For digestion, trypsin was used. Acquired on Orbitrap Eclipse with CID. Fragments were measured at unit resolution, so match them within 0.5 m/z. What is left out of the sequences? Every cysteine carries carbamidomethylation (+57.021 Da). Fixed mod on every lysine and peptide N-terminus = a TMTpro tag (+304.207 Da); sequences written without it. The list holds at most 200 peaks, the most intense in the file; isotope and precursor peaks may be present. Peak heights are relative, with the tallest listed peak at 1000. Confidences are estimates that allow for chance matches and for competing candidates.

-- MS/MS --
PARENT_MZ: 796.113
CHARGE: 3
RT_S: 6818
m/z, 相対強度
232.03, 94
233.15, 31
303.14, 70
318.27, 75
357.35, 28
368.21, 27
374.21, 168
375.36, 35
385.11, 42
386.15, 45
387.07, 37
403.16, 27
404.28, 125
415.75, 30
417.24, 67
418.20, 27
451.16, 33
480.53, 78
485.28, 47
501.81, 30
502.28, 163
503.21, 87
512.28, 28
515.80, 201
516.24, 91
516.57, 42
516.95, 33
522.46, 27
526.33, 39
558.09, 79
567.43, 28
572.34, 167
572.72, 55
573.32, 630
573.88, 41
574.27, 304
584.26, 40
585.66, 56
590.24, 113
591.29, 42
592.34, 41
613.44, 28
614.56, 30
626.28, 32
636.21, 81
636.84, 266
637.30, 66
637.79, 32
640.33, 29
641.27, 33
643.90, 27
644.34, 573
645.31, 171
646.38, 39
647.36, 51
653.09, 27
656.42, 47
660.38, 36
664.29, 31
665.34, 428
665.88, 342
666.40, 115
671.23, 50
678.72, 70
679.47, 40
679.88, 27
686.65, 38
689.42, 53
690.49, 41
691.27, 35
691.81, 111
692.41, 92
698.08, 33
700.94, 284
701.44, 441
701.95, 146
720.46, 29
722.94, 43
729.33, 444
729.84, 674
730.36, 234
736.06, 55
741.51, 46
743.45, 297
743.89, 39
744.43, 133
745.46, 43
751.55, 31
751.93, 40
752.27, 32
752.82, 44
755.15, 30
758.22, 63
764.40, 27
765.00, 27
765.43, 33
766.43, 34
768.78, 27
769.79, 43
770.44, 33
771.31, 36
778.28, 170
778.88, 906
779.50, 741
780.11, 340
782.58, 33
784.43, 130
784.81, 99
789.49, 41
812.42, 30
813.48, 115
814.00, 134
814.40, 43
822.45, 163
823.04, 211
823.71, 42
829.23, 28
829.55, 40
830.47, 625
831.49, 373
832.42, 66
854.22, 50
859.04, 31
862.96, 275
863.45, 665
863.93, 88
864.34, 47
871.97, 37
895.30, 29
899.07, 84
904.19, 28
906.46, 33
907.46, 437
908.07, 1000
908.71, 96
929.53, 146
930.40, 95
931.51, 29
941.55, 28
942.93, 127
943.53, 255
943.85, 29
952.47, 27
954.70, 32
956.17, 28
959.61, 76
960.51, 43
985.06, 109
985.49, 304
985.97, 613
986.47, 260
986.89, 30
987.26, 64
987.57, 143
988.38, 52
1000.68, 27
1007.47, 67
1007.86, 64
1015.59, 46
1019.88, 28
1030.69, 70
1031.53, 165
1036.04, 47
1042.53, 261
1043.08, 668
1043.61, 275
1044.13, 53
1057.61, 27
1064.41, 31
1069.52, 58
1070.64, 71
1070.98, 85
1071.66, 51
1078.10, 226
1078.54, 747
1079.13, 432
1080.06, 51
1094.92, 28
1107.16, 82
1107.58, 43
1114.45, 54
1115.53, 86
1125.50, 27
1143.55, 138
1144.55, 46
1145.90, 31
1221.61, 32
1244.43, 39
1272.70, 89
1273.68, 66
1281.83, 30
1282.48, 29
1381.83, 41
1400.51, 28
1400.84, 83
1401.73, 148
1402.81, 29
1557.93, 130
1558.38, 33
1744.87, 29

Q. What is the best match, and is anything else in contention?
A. {"LLDLAEALEGAGVSVAAQAAGR": 0.99}

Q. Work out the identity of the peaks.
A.
232.03 → y2
303.14 → y3
374.21 → y4
502.28 → y5
573.32 → y6
644.34 → y7
743.45 → y8
830.47 → y9
929.53 → y10
1057.61 → y12
985.49 → y21^2+
959.61 → b6
1030.69 → b7
515.80 → b7^2+
572.34 → b8^2+
1272.70 → b9
636.84 → b9^2+
1400.84 → b11
700.94 → b11^2+
729.84 → b12^2+
822.45 → b14^2+
907.46 → b16^2+
943.53 → b17^2+
1043.08 → b19^2+
1078.54 → b20^2+
741.51 → b4-H2O
941.55 → b6-H2O
778.88 → y17^2+ or b13^2+
813.48 → y9-NH3 or b14-H2O^2+
375.36 → y4 isotope
645.31 → y7 isotope
831.49 → y9 isotope
930.40 → y10 isotope
960.51 → b6 isotope
1273.68 → b9 isotope